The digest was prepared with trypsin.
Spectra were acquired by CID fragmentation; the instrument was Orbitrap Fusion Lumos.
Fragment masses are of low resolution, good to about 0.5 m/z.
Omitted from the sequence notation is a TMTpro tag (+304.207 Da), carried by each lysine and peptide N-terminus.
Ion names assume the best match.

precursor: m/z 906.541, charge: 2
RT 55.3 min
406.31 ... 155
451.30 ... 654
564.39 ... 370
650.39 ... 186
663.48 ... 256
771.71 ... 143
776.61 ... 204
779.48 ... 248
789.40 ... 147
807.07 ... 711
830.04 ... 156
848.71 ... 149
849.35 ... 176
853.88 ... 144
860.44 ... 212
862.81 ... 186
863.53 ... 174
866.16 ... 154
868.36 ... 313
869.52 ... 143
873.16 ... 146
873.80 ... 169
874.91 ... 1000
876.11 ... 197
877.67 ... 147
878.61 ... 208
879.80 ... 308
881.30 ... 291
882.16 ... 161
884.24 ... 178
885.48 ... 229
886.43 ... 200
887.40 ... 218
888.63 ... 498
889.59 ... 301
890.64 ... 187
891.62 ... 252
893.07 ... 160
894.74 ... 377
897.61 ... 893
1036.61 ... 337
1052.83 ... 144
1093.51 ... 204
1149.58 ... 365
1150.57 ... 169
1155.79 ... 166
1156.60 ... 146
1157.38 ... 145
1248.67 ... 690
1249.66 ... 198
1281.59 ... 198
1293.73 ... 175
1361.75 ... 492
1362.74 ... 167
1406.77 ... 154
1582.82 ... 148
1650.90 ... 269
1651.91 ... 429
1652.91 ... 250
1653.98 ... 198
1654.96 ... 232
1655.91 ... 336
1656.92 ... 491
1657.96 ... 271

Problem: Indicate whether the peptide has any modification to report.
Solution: No, there is none to report.

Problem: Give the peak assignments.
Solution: 451.30 [y1]; 564.39 [y2]; 663.48 [y3]; 776.61 [y4]; 1293.73 [y8]; 1406.77 [y9]; 406.31 [b1]; 650.39 [b3]; 779.48 [b4]; 1036.61 [b6]; 1149.58 [b7]; 1248.67 [b8]; 1361.75 [b9]; 897.61 [precursor-H2O^2+]; 1150.57 [b7 iso1]; 1249.66 [b8 iso1]; 1362.74 [b9 iso1]

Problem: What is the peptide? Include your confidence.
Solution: TIMEEQLVLK
Certainty: confident, 99%
Lower-ranked matches: -

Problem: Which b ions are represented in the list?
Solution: b1, b3, b4, b6, b7, b8 and b9.

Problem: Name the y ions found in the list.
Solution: y1, y2, y3, y4, y8 and y9.